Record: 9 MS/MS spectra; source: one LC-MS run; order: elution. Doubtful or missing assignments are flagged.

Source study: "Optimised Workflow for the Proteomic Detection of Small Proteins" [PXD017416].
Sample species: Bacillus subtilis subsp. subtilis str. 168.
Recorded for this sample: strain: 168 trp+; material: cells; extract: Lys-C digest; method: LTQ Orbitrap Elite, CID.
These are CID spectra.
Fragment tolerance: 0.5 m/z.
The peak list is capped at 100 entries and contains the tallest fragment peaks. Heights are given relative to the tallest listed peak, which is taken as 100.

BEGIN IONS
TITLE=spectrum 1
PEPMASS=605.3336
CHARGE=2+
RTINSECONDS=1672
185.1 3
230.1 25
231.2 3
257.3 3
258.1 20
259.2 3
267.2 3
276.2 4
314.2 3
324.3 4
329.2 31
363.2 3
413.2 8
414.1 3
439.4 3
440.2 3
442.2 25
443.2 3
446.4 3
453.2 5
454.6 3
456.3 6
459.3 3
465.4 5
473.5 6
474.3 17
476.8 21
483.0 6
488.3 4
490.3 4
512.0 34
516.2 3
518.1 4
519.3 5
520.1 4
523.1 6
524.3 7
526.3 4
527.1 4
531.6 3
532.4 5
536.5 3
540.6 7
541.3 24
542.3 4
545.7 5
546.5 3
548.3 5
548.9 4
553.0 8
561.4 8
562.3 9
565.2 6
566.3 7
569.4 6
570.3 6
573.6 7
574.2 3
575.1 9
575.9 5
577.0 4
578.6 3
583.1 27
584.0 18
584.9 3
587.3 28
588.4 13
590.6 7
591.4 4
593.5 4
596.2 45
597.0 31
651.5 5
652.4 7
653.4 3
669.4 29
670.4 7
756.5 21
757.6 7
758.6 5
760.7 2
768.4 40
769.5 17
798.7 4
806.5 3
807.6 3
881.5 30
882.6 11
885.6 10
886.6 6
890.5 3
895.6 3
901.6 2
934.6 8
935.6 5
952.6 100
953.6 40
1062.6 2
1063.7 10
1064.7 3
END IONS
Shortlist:
- (+57.02)-TVALVQQHEK (high, 85%)
Precursor mass error: +1.1 ppm
Matched peaks: 230.1 a2, 258.1 b2, 276.2 y2, 329.2 b3, 413.2 y3, 442.2 b4, 443.2 b4 M+1, 476.8 y8²⁺, 541.3 b5 or y4, 596.2 p-H2O²⁺, 669.4 y5 or b6, 768.4 y6, 769.5 y6 M+1, 881.5 y7, 882.6 y7 M+1, 934.6 b8, 952.6 y8, 953.6 y8 M+1, 1063.7 b9, 1064.7 b9 M+1

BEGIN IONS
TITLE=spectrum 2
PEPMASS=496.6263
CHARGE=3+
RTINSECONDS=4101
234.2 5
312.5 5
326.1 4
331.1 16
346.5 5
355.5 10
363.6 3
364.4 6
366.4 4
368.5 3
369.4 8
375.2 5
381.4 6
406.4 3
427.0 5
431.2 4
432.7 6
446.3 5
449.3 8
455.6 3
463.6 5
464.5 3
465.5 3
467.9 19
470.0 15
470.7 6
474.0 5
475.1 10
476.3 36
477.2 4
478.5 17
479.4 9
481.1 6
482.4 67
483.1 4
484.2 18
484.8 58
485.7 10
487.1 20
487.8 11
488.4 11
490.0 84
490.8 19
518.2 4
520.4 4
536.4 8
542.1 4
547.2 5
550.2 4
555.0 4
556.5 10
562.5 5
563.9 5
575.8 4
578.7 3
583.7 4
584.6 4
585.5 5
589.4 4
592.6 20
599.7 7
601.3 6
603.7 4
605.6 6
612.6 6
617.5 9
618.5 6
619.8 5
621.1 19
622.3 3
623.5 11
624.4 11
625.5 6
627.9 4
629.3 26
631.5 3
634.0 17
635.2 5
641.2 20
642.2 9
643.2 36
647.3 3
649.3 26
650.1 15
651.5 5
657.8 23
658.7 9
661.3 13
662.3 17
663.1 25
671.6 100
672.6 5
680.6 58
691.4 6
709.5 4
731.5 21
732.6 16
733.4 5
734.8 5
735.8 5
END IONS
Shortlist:
- (+43.01)-LSRRLGISLSGTGK (low, 60%)
Matched peaks: 449.3 y5, 490.8 p-H2O³⁺, 556.5 b4, 592.6 b11²⁺, 643.2 b12²⁺, 649.3 y7, 671.6 b13²⁺

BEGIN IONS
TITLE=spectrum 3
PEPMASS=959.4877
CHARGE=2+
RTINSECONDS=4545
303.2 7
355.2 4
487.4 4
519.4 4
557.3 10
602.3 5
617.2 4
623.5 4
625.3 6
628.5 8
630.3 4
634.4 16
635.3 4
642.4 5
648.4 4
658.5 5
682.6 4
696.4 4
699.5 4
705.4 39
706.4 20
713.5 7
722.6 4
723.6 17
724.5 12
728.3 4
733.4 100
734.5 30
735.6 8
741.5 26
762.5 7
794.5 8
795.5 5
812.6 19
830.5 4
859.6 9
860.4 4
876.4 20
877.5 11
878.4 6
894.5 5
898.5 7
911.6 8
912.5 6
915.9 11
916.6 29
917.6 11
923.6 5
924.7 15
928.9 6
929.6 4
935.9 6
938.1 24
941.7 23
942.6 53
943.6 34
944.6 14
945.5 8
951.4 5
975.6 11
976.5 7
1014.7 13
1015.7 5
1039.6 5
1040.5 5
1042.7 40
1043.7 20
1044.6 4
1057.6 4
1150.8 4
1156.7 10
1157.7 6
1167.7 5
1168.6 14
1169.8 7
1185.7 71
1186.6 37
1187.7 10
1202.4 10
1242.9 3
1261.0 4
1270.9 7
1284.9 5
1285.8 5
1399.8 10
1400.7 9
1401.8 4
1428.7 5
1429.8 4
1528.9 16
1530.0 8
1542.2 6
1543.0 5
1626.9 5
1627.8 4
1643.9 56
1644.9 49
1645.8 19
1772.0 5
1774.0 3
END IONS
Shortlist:
- (+57.02)-YRISGVPIVNNEEDQK (low, 55%)
Matched peaks: 519.4 y4, 630.3 y5-H2O, 634.4 b5, 635.3 b5 M+1, 648.4 y5, 705.4 a6, 733.4 b6, 734.5 b6 M+1, 762.5 y6, 812.6 b7-H2O, 830.5 b7, 876.4 y7, 877.5 y7 M+1, 975.6 y8, 976.5 y8 M+1, 1014.7 a9, 1042.7 b9, 1043.7 b9 M+1, 1156.7 b10, 1157.7 b10 M+1, 1167.7 y10-H2O, 1168.6 y10-NH3, 1169.8 y10-NH3 M+1, 1185.7 y10, 1186.6 y10 M+1, 1270.9 b11, 1284.9 y11, 1399.8 b12, 1400.7 b12 M+1, 1428.7 y13, 1429.8 y13 M+1, 1528.9 b13, 1530.0 b13 M+1, 1626.9 b14-NH3, 1627.8 b14-NH3 M+1, 1643.9 b14, 1644.9 b14 M+1, 1772.0 b15

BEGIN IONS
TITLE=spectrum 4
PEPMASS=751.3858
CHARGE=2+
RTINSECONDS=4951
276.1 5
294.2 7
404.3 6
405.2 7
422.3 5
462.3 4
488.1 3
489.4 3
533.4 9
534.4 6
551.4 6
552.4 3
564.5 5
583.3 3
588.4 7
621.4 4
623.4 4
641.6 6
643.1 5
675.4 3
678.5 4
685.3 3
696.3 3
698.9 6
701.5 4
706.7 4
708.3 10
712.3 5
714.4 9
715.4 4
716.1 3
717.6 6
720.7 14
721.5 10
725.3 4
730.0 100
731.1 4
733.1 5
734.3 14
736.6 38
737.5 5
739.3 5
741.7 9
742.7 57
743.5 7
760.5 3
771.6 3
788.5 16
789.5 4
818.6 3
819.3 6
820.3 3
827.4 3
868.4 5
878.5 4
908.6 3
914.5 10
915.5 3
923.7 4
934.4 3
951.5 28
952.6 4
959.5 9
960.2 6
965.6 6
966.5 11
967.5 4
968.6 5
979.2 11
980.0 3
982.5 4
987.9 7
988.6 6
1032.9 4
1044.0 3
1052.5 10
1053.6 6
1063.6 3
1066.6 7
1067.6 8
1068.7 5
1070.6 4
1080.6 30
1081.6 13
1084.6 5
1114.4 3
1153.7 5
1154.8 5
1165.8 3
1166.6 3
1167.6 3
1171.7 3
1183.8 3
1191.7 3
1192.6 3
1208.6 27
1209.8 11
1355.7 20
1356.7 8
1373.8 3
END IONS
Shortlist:
- (+43.01)-TSVTRSIYEQFK (high, 85%)
Precursor mass error: -0.1 ppm
Matched peaks: 294.2 y2, 422.3 y3, 533.4 y4-H2O, 551.4 y4, 588.4 b5, 675.4 b6, 714.4 y5, 715.4 y5 M+1, 742.7 p-H2O²⁺, 760.5 a7, 788.5 b7, 789.5 b7 M+1, 827.4 y6, 914.5 y7, 915.5 y7 M+1, 951.5 b8, 952.6 b8 M+1, 1052.5 y8-H2O or a9, 1063.6 b9-NH3, 1070.6 y8, 1080.6 b9, 1081.6 b9 M+1, 1153.7 y9-H2O, 1171.7 y9, 1191.7 b10-NH3, 1192.6 b10-NH3 M+1, 1208.6 b10, 1209.8 b10 M+1, 1355.7 b11, 1356.7 b11 M+1

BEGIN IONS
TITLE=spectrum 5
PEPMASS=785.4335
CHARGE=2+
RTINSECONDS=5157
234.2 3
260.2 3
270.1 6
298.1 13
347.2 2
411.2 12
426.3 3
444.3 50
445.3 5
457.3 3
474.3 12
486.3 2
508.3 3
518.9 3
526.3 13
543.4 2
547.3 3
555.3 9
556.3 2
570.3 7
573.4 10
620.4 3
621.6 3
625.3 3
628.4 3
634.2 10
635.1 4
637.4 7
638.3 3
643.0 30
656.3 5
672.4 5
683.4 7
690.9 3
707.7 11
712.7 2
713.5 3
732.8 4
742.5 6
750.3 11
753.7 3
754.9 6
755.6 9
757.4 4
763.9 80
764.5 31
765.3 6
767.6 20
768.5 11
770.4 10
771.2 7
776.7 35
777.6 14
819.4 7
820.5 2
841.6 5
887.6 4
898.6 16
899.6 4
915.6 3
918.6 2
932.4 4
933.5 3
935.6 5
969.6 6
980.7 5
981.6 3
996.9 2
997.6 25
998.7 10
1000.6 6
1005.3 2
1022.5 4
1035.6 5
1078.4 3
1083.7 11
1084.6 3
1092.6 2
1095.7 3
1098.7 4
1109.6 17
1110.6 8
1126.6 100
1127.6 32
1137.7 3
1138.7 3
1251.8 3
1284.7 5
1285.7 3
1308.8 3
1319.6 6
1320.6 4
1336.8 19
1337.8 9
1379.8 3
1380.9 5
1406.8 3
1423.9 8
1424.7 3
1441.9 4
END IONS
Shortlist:
- (+43.01)-IEQRLSQVEPISK (high, 90%)
Precursor mass error: +0.1 ppm
Matched peaks: 234.2 y2, 347.2 y3, 444.3 y4, 445.3 y4 M+1, 555.3 y5-H2O, 570.3 b4, 573.4 y5, 634.2 y11-H2O²⁺, 643.0 y11²⁺, 672.4 y6, 683.4 b5, 707.7 y12²⁺, 742.5 a6, 770.4 b6, 776.7 p-H2O²⁺, 887.6 y8, 898.6 b7, 899.6 b7 M+1, 969.6 a8, 997.6 b8, 998.7 b8 M+1, 1000.6 y9, 1098.7 a9, 1109.6 b9-NH3, 1110.6 b9-NH3 M+1, 1126.6 b9, 1127.6 b9 M+1, 1284.7 y11, 1285.7 y11 M+1, 1308.8 a11, 1336.8 b11, 1337.8 b11 M+1, 1406.8 b12-NH3, 1423.9 b12

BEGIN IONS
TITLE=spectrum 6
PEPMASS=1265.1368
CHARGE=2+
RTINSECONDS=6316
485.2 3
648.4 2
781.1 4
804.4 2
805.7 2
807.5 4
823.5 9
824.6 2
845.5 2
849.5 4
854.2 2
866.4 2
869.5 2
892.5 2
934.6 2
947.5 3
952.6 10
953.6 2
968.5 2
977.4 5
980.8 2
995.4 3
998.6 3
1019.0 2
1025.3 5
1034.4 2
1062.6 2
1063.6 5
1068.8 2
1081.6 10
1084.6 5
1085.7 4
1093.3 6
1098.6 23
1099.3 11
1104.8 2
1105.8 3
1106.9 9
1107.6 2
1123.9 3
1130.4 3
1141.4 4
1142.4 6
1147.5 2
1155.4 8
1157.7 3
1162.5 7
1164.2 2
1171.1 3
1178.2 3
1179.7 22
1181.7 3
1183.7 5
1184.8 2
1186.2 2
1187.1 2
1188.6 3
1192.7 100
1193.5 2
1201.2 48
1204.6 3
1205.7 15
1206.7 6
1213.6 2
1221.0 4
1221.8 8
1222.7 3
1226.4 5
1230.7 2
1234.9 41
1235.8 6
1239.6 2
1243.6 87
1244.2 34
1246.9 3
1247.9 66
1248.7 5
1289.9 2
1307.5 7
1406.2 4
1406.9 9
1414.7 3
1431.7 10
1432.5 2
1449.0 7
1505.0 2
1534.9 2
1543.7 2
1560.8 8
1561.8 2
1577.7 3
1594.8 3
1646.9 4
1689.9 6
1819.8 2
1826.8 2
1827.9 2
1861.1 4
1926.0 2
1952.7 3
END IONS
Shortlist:
- (+43.01)-LYRSFRQEVPEEEYTIELGK (moderate, 80%)
Matched peaks: 823.5 y7, 824.6 y7 M+1, 849.5 b6-NH3, 934.6 y8-H2O, 952.6 y8, 953.6 y8 M+1, 1063.6 y9-H2O, 1081.6 y9, 1106.9 b8-NH3 or b17²⁺, 1204.6 b9-H2O, 1205.7 b9-NH3, 1206.7 b9-NH3 M+1, 1406.9 y12, 1431.7 b11-NH3, 1449.0 b11, 1560.8 b12-NH3, 1561.8 b12-NH3 M+1, 1577.7 b12, 1646.9 y14-NH3, 1689.9 b13-NH3

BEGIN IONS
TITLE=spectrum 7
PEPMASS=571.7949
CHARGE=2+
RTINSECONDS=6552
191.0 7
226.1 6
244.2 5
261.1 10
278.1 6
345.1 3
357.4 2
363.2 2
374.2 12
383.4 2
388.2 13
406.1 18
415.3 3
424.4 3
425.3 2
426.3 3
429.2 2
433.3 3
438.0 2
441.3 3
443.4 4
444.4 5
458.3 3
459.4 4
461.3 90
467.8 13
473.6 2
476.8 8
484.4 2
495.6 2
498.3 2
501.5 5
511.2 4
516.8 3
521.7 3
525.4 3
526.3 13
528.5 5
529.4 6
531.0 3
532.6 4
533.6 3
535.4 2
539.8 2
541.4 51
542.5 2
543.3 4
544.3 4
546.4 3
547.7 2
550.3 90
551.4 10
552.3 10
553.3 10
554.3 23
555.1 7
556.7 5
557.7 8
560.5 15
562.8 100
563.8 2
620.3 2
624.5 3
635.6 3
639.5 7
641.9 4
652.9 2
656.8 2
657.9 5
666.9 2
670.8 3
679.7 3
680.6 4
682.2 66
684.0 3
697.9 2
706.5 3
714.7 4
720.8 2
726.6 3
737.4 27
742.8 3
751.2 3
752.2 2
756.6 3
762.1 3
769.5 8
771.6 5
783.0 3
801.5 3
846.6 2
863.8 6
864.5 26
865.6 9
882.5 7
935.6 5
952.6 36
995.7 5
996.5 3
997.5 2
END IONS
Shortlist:
- (+43.01)-FSQYISINK (high, 90%)
Precursor mass error: -1.3 ppm
Matched peaks: 191.0 b1, 261.1 y2, 278.1 b2, 374.2 y3, 388.2 b3-H2O, 406.1 b3, 461.3 y4, 467.8 y8-H2O²⁺, 562.8 p-H2O²⁺, 682.2 b5, 737.4 y6, 864.5 b7-H2O, 865.6 b7-H2O M+1, 882.5 b7, 952.6 y8

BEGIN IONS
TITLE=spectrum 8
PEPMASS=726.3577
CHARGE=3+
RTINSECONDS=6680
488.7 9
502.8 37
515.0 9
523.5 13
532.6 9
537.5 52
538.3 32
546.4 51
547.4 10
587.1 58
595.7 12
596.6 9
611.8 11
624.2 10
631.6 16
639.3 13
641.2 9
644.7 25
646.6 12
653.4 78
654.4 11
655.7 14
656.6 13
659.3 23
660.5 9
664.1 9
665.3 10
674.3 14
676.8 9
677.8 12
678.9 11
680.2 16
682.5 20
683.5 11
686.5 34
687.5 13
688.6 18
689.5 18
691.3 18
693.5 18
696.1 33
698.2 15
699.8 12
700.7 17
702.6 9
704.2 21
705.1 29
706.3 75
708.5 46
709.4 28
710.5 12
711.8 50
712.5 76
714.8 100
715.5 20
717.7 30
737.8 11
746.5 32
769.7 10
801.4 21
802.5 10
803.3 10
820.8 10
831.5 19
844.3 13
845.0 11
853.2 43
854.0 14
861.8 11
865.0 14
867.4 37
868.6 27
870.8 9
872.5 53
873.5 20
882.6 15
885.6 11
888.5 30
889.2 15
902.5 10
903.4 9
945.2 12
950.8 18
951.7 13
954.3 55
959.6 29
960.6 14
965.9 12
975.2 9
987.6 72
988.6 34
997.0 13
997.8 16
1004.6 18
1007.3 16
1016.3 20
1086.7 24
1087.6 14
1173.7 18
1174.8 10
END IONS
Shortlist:
- (+43.01)-LERYFDHSVDADVNVNLK (moderate, 65%)
Matched peaks: 502.8 b7²⁺, 546.4 b8²⁺, 653.4 b10²⁺, 686.5 y6, 687.5 y6 M+1, 746.5 b12²⁺, 801.4 y7, 802.5 y7 M+1, 853.2 b14²⁺, 867.4 b6, 872.5 y8, 873.5 y8 M+1, 902.5 b15²⁺, 959.6 b16²⁺, 987.6 y9, 988.6 y9 M+1, 1086.7 y10, 1087.6 y10 M+1, 1173.7 y11, 1174.8 y11 M+1

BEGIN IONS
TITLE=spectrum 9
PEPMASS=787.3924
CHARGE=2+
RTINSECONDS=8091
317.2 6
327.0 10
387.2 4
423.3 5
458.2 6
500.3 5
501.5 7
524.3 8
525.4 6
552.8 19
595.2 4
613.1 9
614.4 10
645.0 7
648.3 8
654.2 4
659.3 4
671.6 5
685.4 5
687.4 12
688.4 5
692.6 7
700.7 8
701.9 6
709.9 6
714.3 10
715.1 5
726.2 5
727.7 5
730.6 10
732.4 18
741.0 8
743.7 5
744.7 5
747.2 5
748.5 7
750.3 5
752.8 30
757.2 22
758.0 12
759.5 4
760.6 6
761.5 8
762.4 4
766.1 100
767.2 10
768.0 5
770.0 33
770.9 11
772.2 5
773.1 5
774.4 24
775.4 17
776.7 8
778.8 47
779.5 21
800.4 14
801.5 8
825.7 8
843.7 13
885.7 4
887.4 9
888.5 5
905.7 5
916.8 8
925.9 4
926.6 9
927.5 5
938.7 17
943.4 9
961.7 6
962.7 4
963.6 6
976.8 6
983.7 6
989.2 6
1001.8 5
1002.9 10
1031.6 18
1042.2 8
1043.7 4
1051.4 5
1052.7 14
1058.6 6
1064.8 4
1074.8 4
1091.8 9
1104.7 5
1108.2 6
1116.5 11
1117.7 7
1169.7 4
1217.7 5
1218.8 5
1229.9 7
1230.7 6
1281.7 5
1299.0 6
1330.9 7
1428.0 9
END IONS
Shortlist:
- (+43.01)-TTVLDNISYTFEK (high, 85%)
Precursor mass error: +2.0 ppm
Matched peaks: 317.2 a3, 423.3 y3, 458.2 b4, 524.3 y4, 687.4 y5 or b6, 774.4 y6, 778.8 p-H2O²⁺, 800.4 b7, 801.5 b7 M+1, 887.4 y7 or b8, 1116.5 y9, 1117.7 y9 M+1, 1281.7 b11-NH3